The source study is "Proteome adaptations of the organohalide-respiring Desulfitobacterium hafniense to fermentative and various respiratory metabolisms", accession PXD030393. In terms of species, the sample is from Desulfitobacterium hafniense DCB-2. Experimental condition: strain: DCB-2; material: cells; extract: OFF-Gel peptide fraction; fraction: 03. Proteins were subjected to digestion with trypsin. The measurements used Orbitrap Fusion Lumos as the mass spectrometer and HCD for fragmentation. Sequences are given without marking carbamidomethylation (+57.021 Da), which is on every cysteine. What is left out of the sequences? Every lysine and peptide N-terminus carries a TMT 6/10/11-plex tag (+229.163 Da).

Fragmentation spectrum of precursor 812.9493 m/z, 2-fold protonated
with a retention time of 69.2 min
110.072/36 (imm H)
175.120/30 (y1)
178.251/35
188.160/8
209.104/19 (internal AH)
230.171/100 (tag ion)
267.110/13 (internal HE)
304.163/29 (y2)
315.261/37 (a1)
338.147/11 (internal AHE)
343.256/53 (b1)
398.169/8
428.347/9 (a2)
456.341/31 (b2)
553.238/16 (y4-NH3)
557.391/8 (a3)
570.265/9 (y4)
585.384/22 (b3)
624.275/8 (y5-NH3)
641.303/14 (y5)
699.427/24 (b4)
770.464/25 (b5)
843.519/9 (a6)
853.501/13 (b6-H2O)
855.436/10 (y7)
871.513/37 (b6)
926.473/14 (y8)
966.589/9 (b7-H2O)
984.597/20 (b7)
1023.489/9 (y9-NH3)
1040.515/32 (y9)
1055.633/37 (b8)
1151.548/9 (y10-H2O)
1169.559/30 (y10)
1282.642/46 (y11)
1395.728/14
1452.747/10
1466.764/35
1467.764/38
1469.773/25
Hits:
1. LIENATIAHEER (confidence 99%)
Modifications: only the fixed ones | Elemental formula: C67[13C]4H118N19[15N]O23 | Precursor mass error: +3.5 ppm | Intensity explained: 82% | Backbone bonds with an ion: 10 of 11 | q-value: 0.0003 | Organism: Desulfitobacterium hafniense | Measured neutral mass: 1623.884 Da | Residues the ladder does not order: H9-E10